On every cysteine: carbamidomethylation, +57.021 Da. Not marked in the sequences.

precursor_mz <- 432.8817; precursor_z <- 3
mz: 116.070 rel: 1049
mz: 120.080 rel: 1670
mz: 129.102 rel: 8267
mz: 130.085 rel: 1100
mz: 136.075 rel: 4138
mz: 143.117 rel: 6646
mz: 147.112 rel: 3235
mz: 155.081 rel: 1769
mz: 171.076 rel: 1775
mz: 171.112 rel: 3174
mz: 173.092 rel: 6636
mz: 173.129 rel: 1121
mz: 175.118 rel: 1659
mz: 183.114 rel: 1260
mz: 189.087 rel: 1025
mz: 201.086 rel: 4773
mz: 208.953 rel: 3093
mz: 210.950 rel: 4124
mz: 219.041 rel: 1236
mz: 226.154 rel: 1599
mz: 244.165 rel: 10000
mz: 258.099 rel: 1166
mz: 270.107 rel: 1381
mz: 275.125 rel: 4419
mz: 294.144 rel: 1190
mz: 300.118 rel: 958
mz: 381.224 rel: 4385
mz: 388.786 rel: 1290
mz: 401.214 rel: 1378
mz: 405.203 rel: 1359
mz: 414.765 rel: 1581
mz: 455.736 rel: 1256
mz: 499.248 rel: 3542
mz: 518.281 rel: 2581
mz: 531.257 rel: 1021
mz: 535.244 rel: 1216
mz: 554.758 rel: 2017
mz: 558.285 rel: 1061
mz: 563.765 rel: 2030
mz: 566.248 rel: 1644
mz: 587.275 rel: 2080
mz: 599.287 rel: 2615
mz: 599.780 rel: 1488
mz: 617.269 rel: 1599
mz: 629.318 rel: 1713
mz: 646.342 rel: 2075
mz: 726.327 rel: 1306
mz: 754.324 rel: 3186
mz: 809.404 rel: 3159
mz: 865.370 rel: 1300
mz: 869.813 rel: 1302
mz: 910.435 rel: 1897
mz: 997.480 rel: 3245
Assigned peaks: y1 (147.112); y2 (244.165); y3 (381.224); y4 (518.281); y5 (646.342); y6 (809.404); y6++ (405.203); y7++ (455.736); y8 (997.480); y8++ (499.248); y9++ (563.765); y10++ (599.287); b2 (171.112); y1-H2O (129.102); y1-NH3 (130.085); y2-H2O (226.154); y5-NH3 (629.318); y9-H2O++ (554.758); a2 (143.117); int(ST-H2O) (171.076); int(AE-CO) (173.092); int(ST) (189.087); int(AE) (201.086); int(HH) (275.125); int(YQHH) (566.248); imm(Y) (136.075)
Candidate: VAESTYQHHPK (very strong)
Modifications: none
Molecular formula: C57H85N17O18
Theoretical neutral mass: 1295.6258 Da
Precursor mass error: -2.0 ppm
Explained intensity: 67%
Bond coverage: 10 of 10
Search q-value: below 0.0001
Source protein: Protocadherin-18 (PCDH18, Q9HCL0)
Protein positions: 738-748
Residues the ladder does not order: none

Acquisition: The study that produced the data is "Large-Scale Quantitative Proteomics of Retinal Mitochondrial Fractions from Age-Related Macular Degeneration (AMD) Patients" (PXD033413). The biological material was derived from Homo sapiens. Recorded for this sample: material: retinal pigment epithelium, organelle-enriched fraction; clinical group: no AMD (Minnesota Grading System stage 1). The digestion used trypsin. The instrument in this experiment was Orbitrap Fusion Lumos.